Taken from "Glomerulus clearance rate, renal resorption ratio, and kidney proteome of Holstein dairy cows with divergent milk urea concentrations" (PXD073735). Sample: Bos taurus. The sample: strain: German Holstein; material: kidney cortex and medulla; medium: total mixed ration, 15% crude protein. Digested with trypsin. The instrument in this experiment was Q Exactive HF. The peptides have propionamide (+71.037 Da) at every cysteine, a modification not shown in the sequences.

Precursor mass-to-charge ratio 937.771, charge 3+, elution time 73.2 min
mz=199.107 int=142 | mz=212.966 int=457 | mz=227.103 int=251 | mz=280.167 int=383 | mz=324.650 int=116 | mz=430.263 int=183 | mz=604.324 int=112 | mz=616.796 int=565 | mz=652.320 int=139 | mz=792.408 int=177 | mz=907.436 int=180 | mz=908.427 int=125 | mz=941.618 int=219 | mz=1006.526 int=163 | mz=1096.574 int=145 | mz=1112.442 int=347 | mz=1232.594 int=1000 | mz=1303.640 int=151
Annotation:
* 430.263 = y4+
* 604.324 = y6+
* 792.408 = y8+
* 907.436 = y9+
* 1232.594 = y12+
* 616.796 = y12++
* 1303.640 = y13+
* 652.320 = y13++
* 1112.442 = b8+
* 199.107 = internal-EP-CO
* 227.103 = internal-EP
Peptide: YDFWDQQEPVTVAPEVDTSSSPVSK, fairly confident, 90%
PTMs: none; Theoretical neutral mass: 2810.2923 Da; Matched intensity: 67%; Bonds covered: 7 of 24; Protein: Kinesin family member 13B (KIF13B, A0A3Q1NM85); Position in protein: 1029-1053; Species: Bos taurus; Order not shown by the fragments: Y1-E8, P9-V12, P14-V16, T18-S19, P22-K25